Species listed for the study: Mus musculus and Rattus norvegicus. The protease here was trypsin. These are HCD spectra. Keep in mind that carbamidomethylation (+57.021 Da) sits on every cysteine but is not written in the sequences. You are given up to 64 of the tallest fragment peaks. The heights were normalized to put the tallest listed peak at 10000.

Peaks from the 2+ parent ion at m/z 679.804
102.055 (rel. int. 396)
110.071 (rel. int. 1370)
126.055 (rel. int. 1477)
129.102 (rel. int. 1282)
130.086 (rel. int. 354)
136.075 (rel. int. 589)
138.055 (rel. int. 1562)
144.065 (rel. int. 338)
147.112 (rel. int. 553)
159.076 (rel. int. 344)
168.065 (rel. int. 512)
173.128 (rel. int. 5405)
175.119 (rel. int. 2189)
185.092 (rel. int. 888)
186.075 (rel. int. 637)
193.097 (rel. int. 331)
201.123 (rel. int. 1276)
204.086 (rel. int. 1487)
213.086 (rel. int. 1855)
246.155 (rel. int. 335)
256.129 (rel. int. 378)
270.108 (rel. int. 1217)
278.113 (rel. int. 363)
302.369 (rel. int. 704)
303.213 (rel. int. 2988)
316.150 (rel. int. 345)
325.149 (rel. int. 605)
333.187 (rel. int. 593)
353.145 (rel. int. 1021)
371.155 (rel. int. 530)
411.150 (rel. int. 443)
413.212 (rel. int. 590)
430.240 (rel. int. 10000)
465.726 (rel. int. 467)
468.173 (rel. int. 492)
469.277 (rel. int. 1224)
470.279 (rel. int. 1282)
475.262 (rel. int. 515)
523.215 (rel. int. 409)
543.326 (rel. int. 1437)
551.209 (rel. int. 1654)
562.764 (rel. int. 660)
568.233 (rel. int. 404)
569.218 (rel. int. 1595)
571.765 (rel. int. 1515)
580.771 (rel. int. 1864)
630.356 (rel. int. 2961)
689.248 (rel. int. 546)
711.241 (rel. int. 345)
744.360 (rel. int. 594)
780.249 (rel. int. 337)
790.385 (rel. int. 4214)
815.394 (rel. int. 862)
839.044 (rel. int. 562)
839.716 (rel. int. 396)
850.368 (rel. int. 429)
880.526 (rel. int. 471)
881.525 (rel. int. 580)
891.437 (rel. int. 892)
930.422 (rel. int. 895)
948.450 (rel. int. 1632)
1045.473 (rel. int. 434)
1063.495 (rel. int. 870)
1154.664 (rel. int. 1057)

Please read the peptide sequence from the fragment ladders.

Precursor neutral mass is 1357.593 Da (m/z 679.804, charge state 2+).

y ions, from the C-terminus, starting at water plus a proton (19.018):
y1 175.119: +156.101 = R
y2 246.155: +71.036 = A
y3 333.187: +87.032 = S
y4 430.240: +97.053 = P
y5 543.326: +113.086 = L/I
y6 630.356: +87.030 = S
y7 790.385: +160.029 = C(+57.02)
y8 891.437: +101.052 = T
y9 948.450: +57.013 = G
Going from the last y ion to the whole peptide (MH+): 410.15 = an open gap

The b series is read from the N-terminus and starts from a proton (1.007):
b(n) 411.150: +410.143 = an open gap
b(n) 468.173: +57.023 = G
b(n) 569.218: +101.045 = T

So far the sequence reads [gap 410.143]GTCSLPSAR, with masses in place of the unread parts. Leu and Ile weigh the same, so both are written L.

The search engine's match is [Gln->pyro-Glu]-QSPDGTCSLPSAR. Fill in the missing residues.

Gap 410.143 -> [Gln->pyro-Glu]-QSPD (410.144)
The peptide's calculated mass is 1357.593 Da.

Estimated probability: 0.99
Fragment assignments:
* 175.12 = y1
* 246.16 = y2
* 333.19 = y3
* 430.24 = y4
* 543.33 = y5
* 630.36 = y6
* 790.39 = y7
* 891.44 = y8
* 948.45 = y9
* 580.77 = y11(2+)
* 411.15 = b4
* 468.17 = b5
* 569.22 = b6
* 413.21 = y4-NH3
* 465.73 = y9-H2O(2+)
* 1045.47 = y10-H2O
* 571.77 = y11-H2O(2+)
* 278.11 = b3-H2O
* 551.21 = b6-H2O
* 711.24 = b7-H2O
* 159.08 = int. GT
* 173.13 = int. SL-CO
* 185.09 = int. SP
* 201.12 = int. SL
* 213.09 = int. PD
* 256.13 = int. PSA
* 270.11 = int. PDG
* 371.16 = int. PDGT